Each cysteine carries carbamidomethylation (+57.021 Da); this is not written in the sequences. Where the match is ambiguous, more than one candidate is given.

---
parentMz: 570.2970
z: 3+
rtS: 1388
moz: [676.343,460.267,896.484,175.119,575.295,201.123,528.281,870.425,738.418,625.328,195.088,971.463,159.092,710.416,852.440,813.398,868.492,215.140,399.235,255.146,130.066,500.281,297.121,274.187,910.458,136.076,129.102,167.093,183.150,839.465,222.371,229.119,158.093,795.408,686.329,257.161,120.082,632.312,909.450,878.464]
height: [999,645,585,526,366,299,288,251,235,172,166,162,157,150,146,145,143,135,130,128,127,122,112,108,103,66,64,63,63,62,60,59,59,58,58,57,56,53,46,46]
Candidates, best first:
1. LEREPLTGHTDWVR (prob. 0.99)
Formula: C75H117N23O23
Precursor error: -0.1 ppm
Bonds covered: 11 of 13
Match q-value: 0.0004
Protein: Protein transport protein SEC13 (SMACR_00646, A0A8S8ZSZ9)
Precursor neutral mass: 1707.869 Da
Fragment ions: 158.093 (y1-NH3), 159.092 (immonium W), 167.093 (int GH-CO), 175.119 (y1), 195.088 (int GH), 215.140 (a2), 257.161 (y2-NH3), 274.187 (y2), 399.235 (b3), 460.267 (y3), 500.281 (a4), 528.281 (b4), 575.295 (y4), 625.328 (b5), 676.343 (y5), 710.416 (a6), 738.418 (b6), 813.398 (y6), 839.465 (b7), 868.492 (a8), 870.425 (y7), 878.464 (b8-H2O), 896.484 (b8), 971.463 (y8)

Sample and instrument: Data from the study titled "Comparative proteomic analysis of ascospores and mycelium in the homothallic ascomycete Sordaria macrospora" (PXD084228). The sample derives from Sordaria macrospora. The sample: genotype: wild type; medium: SWG medium. Enzymatic digestion was performed using trypsin. Instrument: Q Exactive HF, HCD.